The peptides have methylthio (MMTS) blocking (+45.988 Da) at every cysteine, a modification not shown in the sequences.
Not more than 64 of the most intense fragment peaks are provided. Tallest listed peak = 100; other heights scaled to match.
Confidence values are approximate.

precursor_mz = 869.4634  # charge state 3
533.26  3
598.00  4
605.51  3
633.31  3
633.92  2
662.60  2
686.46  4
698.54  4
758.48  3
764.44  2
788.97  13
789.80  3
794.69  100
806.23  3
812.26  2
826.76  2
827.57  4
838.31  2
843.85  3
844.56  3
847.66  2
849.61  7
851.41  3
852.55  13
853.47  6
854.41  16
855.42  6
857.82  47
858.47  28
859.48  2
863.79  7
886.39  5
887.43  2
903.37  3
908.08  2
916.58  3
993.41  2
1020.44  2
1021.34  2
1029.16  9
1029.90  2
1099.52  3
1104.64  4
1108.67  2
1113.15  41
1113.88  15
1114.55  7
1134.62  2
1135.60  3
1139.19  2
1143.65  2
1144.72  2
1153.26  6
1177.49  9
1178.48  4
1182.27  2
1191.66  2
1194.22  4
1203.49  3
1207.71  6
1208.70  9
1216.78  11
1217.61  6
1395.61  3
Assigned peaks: 854.41 (y(8)+); 633.31 (y(12)++); 852.55 (y(16)++); 1029.16 (y(19)++); 1113.15 (y(21)++); 794.69 (y(22)+++); 903.37 (b(8)+); 1099.52 (b(10)+); 1216.78 (b(23)++); 1177.49 (y(11)-NH3+); 533.26 (b(5)-NH3+); 855.42 (y(8)+ isotope); 1178.48 (y(11)-NH3+ isotope)
Candidate: QPRPAPQQPVQNAPSRPAPSQAQR
Reliability: 0.90
Modified residues: none
Molecular formula: C110H180N40O34
Monoisotopic mass: 2605.3586 Da
Matched intensity: 46%
Cleavages seen: 8 of 23
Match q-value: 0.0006
Protein's organism: Bemisia tabaci
Precursor neutral mass: 2605.368 Da

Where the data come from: The biological source of the sample is Bemisia tabaci. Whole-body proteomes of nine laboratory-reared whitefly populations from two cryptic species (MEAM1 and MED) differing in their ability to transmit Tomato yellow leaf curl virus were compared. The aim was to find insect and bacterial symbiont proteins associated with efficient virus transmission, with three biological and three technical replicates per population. Sample details: material: whole adult insects; medium: cotton seedlings. The proteins underwent trypsin digestion. Data were collected on LTQ Orbitrap Velos. Fragment m/z values are accurate only to about 0.5.